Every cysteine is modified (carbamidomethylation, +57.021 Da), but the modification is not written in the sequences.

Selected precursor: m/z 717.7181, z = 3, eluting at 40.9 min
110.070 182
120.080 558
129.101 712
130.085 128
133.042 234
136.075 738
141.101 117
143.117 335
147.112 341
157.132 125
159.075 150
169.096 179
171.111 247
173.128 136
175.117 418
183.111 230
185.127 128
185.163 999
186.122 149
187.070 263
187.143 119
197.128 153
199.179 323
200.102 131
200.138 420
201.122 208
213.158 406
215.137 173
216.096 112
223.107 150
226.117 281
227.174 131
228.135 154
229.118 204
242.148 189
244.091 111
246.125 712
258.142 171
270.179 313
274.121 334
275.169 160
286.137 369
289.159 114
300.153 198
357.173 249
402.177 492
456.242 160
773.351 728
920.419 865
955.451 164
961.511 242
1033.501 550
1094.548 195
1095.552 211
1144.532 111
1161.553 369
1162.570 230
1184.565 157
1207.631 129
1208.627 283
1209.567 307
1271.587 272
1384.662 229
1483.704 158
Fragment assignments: 147.112 is y1 | 275.169 is y2 | 955.451 is y8 | 1271.587 is y11 | 1384.662 is y12 | 213.158 is b2 | 270.179 is b3 | 129.101 is y1-H2O | 130.085 is y1-NH3 | 258.142 is y2-NH3 | 185.163 is a2 | 110.070 is immonium H
Candidates:
1. IVGIDAVVLSTQHAEDIDQK - fairly confident, 90%
Chemical formula: C93H155N25O33
Bonds covered: 7 of 19
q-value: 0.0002
Order not fixed by the main ion series: I1-V2, I4-V8, S10-Q12, H13-D18

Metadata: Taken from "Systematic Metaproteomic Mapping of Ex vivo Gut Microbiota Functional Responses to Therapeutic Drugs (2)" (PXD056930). Sample conditions: organism: human gut metagenome; material: feces (ex vivo cultured gut microbiota). The peptides result from digestion with trypsin. Instrument and fragmentation method: Orbitrap Exploris 480, HCD.